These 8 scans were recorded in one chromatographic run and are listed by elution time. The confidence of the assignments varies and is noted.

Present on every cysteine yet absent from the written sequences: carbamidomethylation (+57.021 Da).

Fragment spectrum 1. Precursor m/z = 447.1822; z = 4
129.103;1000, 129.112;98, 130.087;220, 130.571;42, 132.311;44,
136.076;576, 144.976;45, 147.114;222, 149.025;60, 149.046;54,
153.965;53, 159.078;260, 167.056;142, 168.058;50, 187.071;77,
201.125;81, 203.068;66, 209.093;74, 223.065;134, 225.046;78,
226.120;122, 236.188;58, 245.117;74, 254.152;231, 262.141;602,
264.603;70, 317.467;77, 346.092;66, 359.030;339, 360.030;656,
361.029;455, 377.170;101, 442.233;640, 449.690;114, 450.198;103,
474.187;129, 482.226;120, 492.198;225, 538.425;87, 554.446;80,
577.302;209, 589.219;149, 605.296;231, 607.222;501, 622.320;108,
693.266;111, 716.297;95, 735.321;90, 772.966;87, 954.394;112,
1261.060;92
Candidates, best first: none found

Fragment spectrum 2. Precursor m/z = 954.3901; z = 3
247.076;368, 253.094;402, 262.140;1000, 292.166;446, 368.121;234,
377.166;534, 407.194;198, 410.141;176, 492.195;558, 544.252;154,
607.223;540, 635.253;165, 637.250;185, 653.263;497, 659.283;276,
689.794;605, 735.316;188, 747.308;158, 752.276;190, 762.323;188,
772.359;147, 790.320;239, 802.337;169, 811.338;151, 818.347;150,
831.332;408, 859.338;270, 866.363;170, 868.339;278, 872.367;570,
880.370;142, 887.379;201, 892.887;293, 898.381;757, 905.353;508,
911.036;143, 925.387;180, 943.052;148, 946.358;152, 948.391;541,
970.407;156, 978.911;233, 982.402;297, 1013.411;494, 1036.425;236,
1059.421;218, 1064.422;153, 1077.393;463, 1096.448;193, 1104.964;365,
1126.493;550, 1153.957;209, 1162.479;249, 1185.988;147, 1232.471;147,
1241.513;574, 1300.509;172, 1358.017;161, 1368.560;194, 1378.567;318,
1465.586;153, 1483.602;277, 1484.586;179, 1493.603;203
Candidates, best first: not identified

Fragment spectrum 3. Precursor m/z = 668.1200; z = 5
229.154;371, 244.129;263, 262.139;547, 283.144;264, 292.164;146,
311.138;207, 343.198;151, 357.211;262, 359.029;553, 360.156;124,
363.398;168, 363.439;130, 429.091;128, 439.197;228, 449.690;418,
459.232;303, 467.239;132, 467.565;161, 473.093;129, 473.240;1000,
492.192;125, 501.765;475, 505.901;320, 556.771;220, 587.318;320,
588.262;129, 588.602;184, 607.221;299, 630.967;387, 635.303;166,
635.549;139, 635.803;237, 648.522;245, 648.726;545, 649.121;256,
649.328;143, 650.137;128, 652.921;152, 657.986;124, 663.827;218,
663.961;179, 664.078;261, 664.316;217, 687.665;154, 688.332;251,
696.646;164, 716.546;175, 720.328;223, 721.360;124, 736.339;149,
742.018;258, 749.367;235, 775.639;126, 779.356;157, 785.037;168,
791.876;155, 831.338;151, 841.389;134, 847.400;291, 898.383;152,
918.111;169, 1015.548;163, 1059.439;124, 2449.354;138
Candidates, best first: no peptide assigned

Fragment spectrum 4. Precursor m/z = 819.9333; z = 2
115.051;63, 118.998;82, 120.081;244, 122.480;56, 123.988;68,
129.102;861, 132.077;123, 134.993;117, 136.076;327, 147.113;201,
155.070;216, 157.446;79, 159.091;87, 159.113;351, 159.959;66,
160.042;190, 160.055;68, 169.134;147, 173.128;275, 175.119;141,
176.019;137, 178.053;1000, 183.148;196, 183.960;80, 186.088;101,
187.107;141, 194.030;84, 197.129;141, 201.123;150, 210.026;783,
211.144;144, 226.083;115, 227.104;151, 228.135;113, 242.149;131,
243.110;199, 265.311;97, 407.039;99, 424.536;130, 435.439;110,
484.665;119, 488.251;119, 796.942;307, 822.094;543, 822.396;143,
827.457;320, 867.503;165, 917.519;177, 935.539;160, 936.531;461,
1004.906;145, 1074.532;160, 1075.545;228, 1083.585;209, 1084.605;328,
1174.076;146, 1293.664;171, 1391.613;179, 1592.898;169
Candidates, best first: not identified

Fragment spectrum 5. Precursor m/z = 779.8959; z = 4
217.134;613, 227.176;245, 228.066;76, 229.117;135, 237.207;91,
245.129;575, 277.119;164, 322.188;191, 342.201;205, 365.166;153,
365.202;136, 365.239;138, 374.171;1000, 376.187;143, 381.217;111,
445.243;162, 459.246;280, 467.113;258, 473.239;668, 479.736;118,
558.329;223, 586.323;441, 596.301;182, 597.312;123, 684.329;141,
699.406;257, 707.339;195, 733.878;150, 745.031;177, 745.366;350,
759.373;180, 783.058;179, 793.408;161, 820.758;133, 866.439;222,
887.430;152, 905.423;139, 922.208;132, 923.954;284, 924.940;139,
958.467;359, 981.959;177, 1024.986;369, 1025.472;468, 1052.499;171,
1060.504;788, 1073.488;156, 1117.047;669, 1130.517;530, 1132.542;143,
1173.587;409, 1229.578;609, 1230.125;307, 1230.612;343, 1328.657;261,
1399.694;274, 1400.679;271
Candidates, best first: no peptide assigned

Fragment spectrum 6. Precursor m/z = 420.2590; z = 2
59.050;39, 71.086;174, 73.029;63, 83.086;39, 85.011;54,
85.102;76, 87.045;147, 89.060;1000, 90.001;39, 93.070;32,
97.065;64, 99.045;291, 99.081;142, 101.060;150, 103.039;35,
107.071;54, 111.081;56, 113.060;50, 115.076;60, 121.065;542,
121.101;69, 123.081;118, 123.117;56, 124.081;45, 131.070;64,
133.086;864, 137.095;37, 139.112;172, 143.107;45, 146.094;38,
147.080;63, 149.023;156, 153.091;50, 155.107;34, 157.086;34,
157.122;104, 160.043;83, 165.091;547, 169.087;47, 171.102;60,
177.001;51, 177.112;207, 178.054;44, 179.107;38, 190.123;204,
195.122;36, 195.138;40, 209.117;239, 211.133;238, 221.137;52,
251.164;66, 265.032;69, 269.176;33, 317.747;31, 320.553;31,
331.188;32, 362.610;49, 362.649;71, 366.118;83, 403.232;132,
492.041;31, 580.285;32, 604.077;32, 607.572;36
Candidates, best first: unassigned

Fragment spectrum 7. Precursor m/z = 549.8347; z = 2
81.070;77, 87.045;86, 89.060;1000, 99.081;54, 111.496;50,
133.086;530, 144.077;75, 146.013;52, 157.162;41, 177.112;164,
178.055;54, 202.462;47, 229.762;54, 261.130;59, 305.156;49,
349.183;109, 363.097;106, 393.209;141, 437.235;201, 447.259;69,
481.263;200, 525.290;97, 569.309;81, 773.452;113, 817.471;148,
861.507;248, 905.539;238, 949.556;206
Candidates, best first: no peptide assigned

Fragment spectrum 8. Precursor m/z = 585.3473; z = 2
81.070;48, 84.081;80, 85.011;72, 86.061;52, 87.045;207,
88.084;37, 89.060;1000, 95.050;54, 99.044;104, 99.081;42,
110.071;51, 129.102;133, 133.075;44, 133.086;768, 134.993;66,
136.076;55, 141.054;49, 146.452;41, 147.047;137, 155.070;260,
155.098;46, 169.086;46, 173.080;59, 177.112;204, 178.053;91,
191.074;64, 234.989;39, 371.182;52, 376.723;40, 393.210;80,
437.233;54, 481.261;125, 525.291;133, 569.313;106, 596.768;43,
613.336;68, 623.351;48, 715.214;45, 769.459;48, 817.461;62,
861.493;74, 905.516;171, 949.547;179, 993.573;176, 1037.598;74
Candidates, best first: no peptide assigned

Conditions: Organism of origin: Arabidopsis thaliana. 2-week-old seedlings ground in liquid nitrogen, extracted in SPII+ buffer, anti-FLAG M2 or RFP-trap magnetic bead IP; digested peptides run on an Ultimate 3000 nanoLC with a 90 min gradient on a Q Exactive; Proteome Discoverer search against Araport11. Experimental condition: strain: Col-0; material: seedlings; time: 2 weeks old. Enzyme: trypsin. The spectra come from Q Exactive, and fragmentation was by HCD.